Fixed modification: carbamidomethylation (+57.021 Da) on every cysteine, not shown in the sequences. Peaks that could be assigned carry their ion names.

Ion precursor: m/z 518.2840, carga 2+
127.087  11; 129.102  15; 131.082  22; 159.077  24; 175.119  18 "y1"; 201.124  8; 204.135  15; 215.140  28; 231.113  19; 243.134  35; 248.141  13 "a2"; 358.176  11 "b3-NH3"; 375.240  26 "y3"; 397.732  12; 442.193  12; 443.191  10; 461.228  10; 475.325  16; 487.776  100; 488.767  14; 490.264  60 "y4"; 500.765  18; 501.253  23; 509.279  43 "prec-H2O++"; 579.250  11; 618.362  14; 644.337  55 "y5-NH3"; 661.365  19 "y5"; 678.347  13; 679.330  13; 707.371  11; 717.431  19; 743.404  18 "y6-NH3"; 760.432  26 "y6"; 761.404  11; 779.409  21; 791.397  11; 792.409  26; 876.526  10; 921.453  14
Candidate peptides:
#1 QFVK(+43.01)DSIR: high
Mods: carbamylation on K4
Molecular formula: C45H74N14O14
Theoretical neutral mass: 1034.5509 Da
Error: +2.5 ppm
Matched intensity: 34%
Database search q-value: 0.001
Protein match: Protein transport protein Sec61 subunit gamma (SEC61G, P60059)
Position in protein: 13-20
Taxon: Homo sapiens
Neutral mass: 1034.553 Da
Order not fixed by the main ion series: Q1-F2, S6-I7

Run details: The sample is from Homo sapiens. Recorded for this sample: material: colon biopsy tissue; clinical group: severe ulcerative colitis; treatment: none (no infliximab history). Proteolytic enzyme: trypsin. Mass spectrometer Orbitrap Exploris 480, fragmentation HCD.